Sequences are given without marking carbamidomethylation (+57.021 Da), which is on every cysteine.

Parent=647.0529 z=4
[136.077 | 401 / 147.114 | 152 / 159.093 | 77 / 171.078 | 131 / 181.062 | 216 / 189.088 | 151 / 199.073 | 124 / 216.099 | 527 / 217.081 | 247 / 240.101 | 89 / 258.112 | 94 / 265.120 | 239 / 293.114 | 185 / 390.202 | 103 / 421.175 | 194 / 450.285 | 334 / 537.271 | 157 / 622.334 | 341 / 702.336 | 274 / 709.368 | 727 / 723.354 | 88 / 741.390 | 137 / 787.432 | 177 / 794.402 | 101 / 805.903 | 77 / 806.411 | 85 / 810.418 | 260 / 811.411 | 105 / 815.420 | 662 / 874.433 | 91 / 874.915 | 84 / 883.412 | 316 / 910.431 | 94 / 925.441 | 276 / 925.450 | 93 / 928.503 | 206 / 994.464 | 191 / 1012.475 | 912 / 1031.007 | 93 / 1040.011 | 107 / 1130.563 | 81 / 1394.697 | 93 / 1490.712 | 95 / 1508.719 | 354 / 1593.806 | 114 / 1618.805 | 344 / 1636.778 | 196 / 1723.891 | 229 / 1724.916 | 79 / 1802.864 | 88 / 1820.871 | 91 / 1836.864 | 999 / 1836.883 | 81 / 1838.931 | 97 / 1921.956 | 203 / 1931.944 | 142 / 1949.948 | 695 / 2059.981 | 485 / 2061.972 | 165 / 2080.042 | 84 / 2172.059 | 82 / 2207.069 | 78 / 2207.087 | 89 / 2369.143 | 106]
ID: SQYEQLAEQN(+0.98)RKDAEAWFNEK
Reliability: likely
Runners-up: SQYEQLAEQ(+0.98)NRKDAEAWFNEK (unlikely)
Protein's organism: Homo sapiens | Neutral mass: 2584.182 Da
Assigned peaks (top candidate): immonium Y 136.08; y1 147.11; immonium W 159.09; b2-NH3 199.07; b2 216.10; y3 390.20; QYE internal 421.18; y4 537.27; y5 723.35; y6 794.40; y14-NH3^2 874.92; y14^2 883.41; y15-NH3^2 910.43; y8 994.46; y17-NH3^2 1031.01; y12-H2O 1490.71; y12 1508.72; y13 1636.78; y15 1836.86; y16-H2O 1931.94; y16 1949.95; y17-H2O 2059.98; y18 2207.07

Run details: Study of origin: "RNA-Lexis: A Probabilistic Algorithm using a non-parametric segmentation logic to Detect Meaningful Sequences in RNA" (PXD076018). The sample was sourced from Homo sapiens. The proteins underwent trypsin digestion. MS instrument: Orbitrap Exploris 480. Note that fragments of known charge are reported as if singly charged.